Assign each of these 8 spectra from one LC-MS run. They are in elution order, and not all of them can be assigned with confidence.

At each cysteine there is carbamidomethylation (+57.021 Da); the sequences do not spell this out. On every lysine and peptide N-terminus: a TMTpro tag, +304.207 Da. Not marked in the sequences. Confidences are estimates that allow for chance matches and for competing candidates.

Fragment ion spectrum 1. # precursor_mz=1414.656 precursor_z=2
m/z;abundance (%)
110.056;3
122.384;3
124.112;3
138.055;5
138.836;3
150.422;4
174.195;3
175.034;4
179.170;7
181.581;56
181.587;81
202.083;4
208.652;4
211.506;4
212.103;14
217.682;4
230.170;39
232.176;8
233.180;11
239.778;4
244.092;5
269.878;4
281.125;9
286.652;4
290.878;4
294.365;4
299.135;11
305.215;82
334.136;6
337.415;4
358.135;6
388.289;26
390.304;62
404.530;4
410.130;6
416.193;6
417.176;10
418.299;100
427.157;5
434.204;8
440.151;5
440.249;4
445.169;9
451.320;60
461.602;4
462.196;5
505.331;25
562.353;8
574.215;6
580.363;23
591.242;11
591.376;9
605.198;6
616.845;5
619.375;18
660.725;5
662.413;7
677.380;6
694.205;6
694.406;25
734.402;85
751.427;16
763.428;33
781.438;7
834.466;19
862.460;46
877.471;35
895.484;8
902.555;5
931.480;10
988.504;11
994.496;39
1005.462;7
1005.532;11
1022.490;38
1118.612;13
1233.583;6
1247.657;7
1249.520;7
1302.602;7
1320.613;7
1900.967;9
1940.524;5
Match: ISNDQCPNSYELQNS(+79.97)NEK (confidence 99%)
Modified residues: phosphorylation on S15; Formula: C102[13C]14H185N28[15N]4O45PS; Calculated monoisotopic mass: 2827.2981 Da
Identified fragments:
b1 418.299
b4 734.402
tag ion 305.215
a1 390.304
y1 451.320
b5 862.460
a6 994.496
b6 1022.490
y5-H3PO4 877.471
y4-H3PO4 763.428
b2 505.331
y3 694.406
y2 580.363
a5 834.466
b3 619.375
internal PN 212.103
y7-H3PO4 1118.612
internal PNSYE 591.242
y6-H3PO4 1005.532
internal PNS 299.135
a3 591.376
internal SNDQ 445.169
internal PNS-H2O 281.125
y2-H2O 562.353
b9-H2O 1302.602
y8-H3PO4 1247.657
b9 1320.613
b6-NH3 1005.462
internal NDQ 358.135
b8 1233.583
y3-NH3 677.380
internal PNSY 462.196
internal DQ 244.092
internal SN 202.083

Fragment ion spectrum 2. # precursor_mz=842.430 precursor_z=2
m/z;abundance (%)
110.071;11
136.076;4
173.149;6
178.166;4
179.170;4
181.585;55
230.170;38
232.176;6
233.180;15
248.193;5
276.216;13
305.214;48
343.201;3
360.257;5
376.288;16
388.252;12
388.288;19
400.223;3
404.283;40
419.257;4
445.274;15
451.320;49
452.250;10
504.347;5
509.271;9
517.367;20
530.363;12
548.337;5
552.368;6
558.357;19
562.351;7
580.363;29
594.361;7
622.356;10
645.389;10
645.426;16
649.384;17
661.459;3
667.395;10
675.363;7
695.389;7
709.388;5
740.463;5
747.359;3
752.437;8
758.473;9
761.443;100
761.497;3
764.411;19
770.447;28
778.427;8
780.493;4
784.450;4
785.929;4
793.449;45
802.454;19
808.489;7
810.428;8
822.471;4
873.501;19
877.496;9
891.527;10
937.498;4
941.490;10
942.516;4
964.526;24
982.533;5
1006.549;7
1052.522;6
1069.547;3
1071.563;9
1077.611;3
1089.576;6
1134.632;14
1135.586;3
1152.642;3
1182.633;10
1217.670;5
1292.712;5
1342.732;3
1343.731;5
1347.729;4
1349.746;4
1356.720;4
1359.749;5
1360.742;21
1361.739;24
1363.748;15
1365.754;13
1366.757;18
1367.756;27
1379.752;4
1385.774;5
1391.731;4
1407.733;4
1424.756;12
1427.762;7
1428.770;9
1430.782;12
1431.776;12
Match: M(+15.99)GISLDS(+79.97)EK (confidence 99%)
Modified residues: oxidation on M1 and phosphorylation on S7; Formula: C56[13C]14H121N12[15N]4O26PS; Calculated monoisotopic mass: 1682.8447 Da
Identified fragments:
y1 451.320
tag ion 305.214
prec-H3PO4^2 793.449
y2 580.363
y6-H3PO4 964.526
b6-CH4SO 873.501
y4-H3PO4 764.411
b3-CH4SO 558.357
y3-H3PO4 649.384
b2-CH4SO 445.274
y8-H3PO4 1134.632
b3 622.356
b4-CH4SO 645.389
b1 452.250
b2 509.271
y5-H3PO4 877.496
b5-CH4SO 758.473
prec-CH4SO^2 810.428
a3 594.361
y2-H2O 562.351
b4 709.388
b6 937.498
b5 822.471
y7-H3PO4 1077.611
y3 747.359

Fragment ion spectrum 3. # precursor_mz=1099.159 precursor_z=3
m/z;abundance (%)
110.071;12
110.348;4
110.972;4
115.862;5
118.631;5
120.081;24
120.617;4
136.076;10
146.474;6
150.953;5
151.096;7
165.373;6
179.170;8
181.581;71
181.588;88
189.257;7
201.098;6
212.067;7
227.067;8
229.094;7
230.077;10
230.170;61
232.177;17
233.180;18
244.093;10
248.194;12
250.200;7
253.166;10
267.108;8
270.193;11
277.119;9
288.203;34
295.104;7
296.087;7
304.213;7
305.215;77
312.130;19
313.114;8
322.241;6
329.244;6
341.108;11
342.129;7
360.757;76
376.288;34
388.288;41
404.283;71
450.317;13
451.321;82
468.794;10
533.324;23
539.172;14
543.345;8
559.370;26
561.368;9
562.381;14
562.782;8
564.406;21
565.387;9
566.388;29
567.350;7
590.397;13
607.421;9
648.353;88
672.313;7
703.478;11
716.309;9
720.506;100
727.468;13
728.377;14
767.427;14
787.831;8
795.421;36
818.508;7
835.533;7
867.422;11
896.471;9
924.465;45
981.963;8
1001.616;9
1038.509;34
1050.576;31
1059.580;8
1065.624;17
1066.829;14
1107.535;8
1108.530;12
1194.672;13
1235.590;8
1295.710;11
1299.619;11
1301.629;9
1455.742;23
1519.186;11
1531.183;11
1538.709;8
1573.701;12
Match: VEDFENS(+79.97)QNDYDCTEETDIRK (confidence 98%)
Modified residues: phosphorylation on S7; Formula: C122[13C]14H210N31[15N]4O55PS; Calculated monoisotopic mass: 3294.4521 Da
Identified fragments:
y3 720.506
b3 648.353
y1 451.321
tag ion 305.215
y3^2 360.757
b1 404.283
b5 924.465
b4 795.421
a1 376.288
b6 1038.509
immonium F 120.081
b2 533.324
y9 1455.742
y6 1065.624
a4 767.427
y9^2 728.377
y7 1194.672
y2-NH3 590.397
y11^2 867.422
internal IR 270.193
y8 1295.710
y3-NH3 703.478
internal ND 230.077
y5^2 468.794
immonium Y 136.076
internal EN 244.093
internal FE 277.119
a5 896.471
y2 607.421
b7-H3PO4 1107.535
y13^2 981.963
b8-H3PO4 1235.590
y4-NH3 818.508
y4 835.533
y2^2 304.213

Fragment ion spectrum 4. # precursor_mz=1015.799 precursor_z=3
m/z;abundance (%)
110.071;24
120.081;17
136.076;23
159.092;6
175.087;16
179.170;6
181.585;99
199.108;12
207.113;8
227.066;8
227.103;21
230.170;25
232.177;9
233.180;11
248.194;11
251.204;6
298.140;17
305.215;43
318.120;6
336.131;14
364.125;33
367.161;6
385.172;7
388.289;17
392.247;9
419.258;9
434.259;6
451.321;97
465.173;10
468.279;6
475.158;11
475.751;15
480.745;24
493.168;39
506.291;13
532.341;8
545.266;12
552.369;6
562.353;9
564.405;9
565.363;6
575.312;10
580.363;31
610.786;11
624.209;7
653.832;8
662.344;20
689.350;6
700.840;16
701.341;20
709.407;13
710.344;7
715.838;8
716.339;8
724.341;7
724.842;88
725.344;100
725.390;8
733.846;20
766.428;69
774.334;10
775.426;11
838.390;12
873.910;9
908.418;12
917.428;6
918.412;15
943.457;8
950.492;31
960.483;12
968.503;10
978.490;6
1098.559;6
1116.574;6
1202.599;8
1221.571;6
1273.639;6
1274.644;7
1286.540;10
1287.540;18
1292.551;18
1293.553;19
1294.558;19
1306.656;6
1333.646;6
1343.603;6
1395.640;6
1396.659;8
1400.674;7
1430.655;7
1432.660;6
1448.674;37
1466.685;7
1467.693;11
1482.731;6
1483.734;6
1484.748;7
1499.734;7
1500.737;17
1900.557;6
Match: SNSRNDEMLDPEAS(+79.97)FW(+15.99)GEEK (confidence 70%) or SNS(+79.97)RNDEM(+15.99)LDPEASFWGEEK (confidence 15%)
These differ only in where the modification sits.
Identified fragments, assuming the first:
b10-H2O^2 iso1 725.344
y1 451.321
b10-H2O^2 724.842
y4 766.428
tag ion 305.215
b10-H2O 1448.674
y2 580.363
y5-H2O 950.492
b6-H2O^2 480.745
internal PE 227.103
b10^2 733.846
immonium F 120.081
internal PEA 298.140
y5-H2O^2 475.751
b2 506.291
y3 709.407
b6-H2O 960.483
internal PE-CO 199.108
b12-NH3^2 838.390
b7-H2O^2 545.266
b10 iso1 1467.693
b8-H2O^2 610.786
b3-H2O 575.312
y5 968.503
y2-H2O 562.353
b1 392.247
b10 1466.685
b9-H2O 1333.646
b6 978.490
immonium W 159.092

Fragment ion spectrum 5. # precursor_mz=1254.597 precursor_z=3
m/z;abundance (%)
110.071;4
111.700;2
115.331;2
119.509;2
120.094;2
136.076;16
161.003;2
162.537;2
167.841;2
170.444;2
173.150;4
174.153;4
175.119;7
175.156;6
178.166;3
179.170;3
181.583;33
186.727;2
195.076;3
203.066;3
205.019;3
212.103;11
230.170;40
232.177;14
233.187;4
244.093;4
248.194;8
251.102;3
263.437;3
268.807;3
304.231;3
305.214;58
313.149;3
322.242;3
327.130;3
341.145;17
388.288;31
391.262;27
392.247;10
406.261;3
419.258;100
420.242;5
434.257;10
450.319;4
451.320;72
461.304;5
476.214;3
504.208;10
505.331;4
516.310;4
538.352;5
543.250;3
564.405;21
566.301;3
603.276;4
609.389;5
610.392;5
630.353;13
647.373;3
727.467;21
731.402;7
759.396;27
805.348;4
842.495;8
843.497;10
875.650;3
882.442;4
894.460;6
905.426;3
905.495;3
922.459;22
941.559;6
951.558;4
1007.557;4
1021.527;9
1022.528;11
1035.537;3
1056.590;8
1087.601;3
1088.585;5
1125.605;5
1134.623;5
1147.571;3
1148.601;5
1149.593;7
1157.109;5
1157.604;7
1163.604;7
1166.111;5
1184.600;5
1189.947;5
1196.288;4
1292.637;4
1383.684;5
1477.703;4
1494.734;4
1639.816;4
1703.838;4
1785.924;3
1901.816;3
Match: NPNEYVQQDT(+79.97)FKQS(+79.97)EEDVDYLK (confidence 99%)
Modified residues: phosphorylation on T10 and phosphorylation on S14; Formula: C141[13C]21H250N32[15N]6O59P2; Calculated monoisotopic mass: 3760.7732 Da
Identified fragments:
b1 419.258
y1 451.320
tag ion 305.214
a1 391.262
b4 759.396
b5 922.459
y2 564.405
y3 727.467
internal PNE 341.145
immonium Y 136.076
b3 630.353
internal PN 212.103
b6 iso1 1022.528
internal PNEY 504.208
b6 1021.527
y4 842.495
y6 1056.590
a4 731.402
b7 1149.593
y5 941.559
a5 894.460
b2 516.310
internal PNEYV 603.276
internal NE 244.093
b5-NH3 905.426

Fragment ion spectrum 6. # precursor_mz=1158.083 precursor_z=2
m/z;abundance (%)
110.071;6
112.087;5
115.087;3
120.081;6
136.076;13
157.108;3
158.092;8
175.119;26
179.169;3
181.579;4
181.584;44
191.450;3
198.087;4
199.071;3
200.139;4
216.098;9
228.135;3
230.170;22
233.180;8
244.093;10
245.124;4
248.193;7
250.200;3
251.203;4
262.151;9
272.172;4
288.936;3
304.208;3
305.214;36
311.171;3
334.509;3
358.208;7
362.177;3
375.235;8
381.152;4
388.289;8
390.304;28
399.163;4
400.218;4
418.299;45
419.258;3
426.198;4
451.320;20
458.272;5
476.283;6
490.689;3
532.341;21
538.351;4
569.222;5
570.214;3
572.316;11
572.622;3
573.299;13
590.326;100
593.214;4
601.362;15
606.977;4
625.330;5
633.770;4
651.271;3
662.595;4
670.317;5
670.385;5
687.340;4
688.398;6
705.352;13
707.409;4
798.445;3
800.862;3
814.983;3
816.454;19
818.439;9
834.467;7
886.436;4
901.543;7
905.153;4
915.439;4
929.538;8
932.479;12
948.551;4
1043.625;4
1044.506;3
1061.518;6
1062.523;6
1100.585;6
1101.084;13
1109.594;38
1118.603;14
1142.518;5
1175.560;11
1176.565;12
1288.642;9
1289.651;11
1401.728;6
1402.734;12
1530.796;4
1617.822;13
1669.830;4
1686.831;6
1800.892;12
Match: LNS(+79.97)SQLLNENLDNTLSR (confidence 75%) or LNSS(+79.97)QLLNENLDNTLSR (confidence 25%)
These differ only in where the modification sits.
Identified fragments, assuming the first:
y5 590.326
b1 418.299
tag ion 305.214
a1 390.304
y1 175.119
b2 532.341
b5-H3PO4 816.454
b3-H3PO4 601.362
y5-NH3 573.299
y6 705.352
y8 932.479
y10 iso1 1176.565
y11 iso1 1289.651
y5-H2O 572.316
y10 1175.560
internal NE 244.093
y2 262.151
y11 1288.642
internal SQ 216.098
y7 818.439
y1-NH3 158.092
b6-H3PO4 929.538
y3 375.235
y3-NH3 358.208
y4 476.283
y9 iso1 1062.523
b4-H3PO4 688.398
y12 1401.728
y9 1061.518
y4-H2O 458.272
immonium R-NH3 112.087
y2-NH3 245.124
internal LN-CO 200.139
internal SQ-H2O 198.087
y6-H2O 687.340
internal LN 228.135
y1-H2O 157.108

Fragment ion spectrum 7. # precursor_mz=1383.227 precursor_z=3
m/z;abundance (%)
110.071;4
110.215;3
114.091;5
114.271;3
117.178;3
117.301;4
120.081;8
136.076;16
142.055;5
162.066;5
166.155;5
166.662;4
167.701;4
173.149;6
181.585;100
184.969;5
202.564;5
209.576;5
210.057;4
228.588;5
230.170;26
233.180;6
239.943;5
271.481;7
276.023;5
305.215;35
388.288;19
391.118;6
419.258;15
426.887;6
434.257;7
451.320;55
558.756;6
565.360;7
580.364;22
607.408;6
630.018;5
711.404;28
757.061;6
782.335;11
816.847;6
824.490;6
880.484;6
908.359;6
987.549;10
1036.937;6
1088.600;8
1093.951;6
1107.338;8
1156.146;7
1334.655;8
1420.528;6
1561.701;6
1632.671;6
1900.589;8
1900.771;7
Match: NCPNDRDEEES(+79.97)FYEDDSS(+79.97)NEYTYIMEK (confidence 40%) or NCPNDRDEEES(+79.97)FYEDDS(+79.97)SNEYTYIMEK (confidence 35%) or NCPNDRDEEES(+79.97)FYEDDSSNEY(+79.97)TYIMEK (confidence 10%)
These differ only in where the modification sits.
Identified fragments, assuming the first:
y1 451.320
tag ion 305.215
y3 711.404
y2 580.364
immonium Y 136.076
b1 419.258
b10^2 782.335
y5 987.549
immonium F 120.081
y6 1088.600
y4 824.490
b11-H3PO4^2 816.847
b15-H3PO4^2 1093.951

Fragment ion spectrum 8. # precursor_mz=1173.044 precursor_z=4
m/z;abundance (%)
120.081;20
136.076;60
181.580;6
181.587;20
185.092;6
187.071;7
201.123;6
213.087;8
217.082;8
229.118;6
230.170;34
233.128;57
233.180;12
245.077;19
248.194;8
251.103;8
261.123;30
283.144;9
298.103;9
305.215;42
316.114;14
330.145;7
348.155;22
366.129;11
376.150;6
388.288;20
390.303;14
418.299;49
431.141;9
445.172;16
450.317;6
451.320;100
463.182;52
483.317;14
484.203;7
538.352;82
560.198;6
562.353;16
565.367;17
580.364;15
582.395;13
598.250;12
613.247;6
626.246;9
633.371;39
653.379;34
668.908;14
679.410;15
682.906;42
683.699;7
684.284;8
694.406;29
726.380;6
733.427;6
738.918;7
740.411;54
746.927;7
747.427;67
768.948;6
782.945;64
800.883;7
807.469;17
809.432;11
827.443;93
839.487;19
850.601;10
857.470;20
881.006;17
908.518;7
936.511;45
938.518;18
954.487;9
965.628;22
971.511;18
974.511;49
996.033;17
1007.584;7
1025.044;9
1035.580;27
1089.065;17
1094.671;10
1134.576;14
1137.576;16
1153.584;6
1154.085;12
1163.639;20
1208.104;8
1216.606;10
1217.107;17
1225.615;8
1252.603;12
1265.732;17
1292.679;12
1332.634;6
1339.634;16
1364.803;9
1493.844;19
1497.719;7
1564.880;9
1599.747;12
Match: LKDEGNVEALT(+79.97)DDGEEGSINEADPYSDYFSSDSK (confidence 99%)
Modified residues: phosphorylation on T11; Formula: C179[13C]21H306N41[15N]6O79P; Calculated monoisotopic mass: 4688.1636 Da
Identified fragments:
y1 451.320
y5 827.443
y2 538.352
b8^2 747.427
b9^2 782.945
immonium Y 136.076
internal PY-CO 233.128
y4 740.411
internal DPYS 463.182
b1 418.299
y6 974.511
b7^2 682.906
tag ion 305.215
b6^2 633.371
y3 653.379
internal PY 261.123
internal PYS 348.155
b3 965.628
immonium F 120.081
b10^2 839.487
b8 1493.844
internal DE 245.077
b12-H3PO4^2 938.518
b15-H3PO4^2 1089.065
b13-H3PO4^2 996.033
b11-H3PO4^2 881.006
b6 1265.732
y9 1339.634
y7 1137.576
a1 390.303
b3^2 483.317
internal GEE 316.114
y11 1599.747
b16-H3PO4^2 iso1 1154.085
y8 1252.603
y5-H2O 809.432
internal YSD 366.129
b2 850.601
b4 1094.671
internal PYSDY 626.246
internal DGEE 431.141
b7 1364.803
b9 1564.880
internal GEE-H2O 298.103
b18-H3PO4^2 1225.615
internal YS 251.103
internal DP 213.087
internal DE-CO 217.082
internal PYS-H2O 330.145
internal EG 187.071
b8-NH3^2 738.918
internal DP-CO 185.092
internal VE 229.118
internal DPY 376.150
b16-H3PO4^2 1153.584
internal SI 201.123

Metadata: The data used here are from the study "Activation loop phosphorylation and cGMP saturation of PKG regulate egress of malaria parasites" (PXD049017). The sample was prepared from Plasmodium falciparum 3D7. The study examines how stimulation loop phosphorylation (T695) and cGMP binding regulate the Plasmodium falciparum cGMP-dependent protein kinase PKG during egress. Schizonts from a PKG-GFP control line and rapamycin-treated T695A and T695E mutant lines were synchronised with compound 2, released for 15 minutes, and profiled by TMTpro 18-plex phosphoproteomics. All conditions are mixed in each run. Experimental condition: strain: 3D7; material: schizonts; treatment: compound 2 for 2 h then washout for 15 min; extract: phosphopeptides (SMOAC TiO2 and Fe-NTA), high pH reversed-phase fraction; tmt mix: PKG-GFP control, pkg T695A and pkg T695E lines (rapamycin treated), 3 biological x 2 technical replicates; fraction: 4. Proteolysis: trypsin. Setup: Orbitrap Eclipse, HCD.